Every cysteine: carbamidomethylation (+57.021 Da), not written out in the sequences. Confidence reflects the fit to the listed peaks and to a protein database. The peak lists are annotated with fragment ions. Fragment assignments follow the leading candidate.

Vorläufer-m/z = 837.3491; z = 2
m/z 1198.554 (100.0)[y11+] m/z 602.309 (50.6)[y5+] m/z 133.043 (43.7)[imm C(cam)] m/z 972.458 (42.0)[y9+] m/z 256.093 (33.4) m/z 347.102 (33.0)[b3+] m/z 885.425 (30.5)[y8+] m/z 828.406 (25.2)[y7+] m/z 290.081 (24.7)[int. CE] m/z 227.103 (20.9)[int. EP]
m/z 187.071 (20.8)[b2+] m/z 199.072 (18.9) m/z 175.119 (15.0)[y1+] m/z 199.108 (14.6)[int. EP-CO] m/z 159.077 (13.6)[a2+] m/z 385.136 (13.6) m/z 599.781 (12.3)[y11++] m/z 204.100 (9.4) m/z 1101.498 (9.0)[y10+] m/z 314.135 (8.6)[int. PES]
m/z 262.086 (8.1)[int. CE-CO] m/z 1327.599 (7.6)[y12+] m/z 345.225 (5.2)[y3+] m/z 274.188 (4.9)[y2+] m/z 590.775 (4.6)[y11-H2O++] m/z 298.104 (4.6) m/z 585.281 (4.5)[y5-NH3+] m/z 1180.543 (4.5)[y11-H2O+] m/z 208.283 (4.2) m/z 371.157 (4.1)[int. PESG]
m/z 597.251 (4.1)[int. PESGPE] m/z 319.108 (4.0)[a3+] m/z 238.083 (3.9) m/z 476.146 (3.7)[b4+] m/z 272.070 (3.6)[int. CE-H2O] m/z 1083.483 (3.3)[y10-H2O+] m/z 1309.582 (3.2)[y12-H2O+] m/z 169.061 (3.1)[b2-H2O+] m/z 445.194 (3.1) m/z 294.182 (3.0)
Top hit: DACEPESGPEPCAVR
Confidence: near certain
Competing matches: n/a
Modifications: only the fixed ones | Chemical formula: C66H104N20O27S2 | Monoisotopic mass: 1672.6821 Da | Mass error: +0.9 ppm | Matched intensity: 85% | Backbone bonds with an ion: 11 of 14 | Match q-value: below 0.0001 | Organism: Felis catus | Observed mass: 1672.684 Da

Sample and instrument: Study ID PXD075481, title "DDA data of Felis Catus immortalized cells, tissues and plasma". This one is from Felis catus. Conditions of this sample: material: brain tissue; health: healthy. Digested with trypsin. Spectra from Q Exactive HF, fragmentation method HCD.